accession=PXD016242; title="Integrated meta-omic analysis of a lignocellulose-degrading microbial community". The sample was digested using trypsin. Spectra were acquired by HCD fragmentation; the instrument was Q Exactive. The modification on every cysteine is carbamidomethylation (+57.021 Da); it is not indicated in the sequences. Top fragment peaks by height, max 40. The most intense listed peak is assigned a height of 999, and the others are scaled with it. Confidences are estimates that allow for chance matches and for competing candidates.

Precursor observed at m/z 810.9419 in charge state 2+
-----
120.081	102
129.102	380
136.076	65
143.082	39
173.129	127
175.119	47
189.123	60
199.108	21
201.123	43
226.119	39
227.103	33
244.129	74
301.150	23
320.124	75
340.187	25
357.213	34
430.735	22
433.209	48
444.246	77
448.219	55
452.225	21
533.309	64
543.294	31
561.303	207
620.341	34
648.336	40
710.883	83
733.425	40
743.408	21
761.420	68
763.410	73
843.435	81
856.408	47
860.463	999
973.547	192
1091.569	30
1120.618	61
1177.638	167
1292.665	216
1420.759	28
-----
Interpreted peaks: immonium F at 120.081, immonium Y at 136.076, a2 at 173.129, y1 at 175.119, PT internal at 199.108, b2 at 201.123, KD internal at 244.129, KDG internal at 301.150, DGF internal at 320.124, IKD internal at 357.213, y7²⁺ at 430.735, DGFL internal at 433.209, b4 at 444.246, KDGF internal at 448.219, y3 at 452.225, a6 at 620.341, b6 at 648.336, y12²⁺ at 710.883, a7 at 733.425, b7-H2O at 743.408, b7 at 761.420, y6 at 763.410, y7-NH3 at 843.435, y7 at 860.463, y8 at 973.547, y9 at 1120.618, y10 at 1177.638, y11 at 1292.665, y12 at 1420.759
ID: SIKDGFLPPTINYR
P(correct): 99%
Competing matches: -
Matched intensity: 75%; Backbone bonds with an ion: 9 of 13; Protein: 3-oxoacyl-[acyl-carrier-protein] synthase 2 (Cthe_0932, A3DDY7); Residues: 355-368; Termini: one end was not made by the enzyme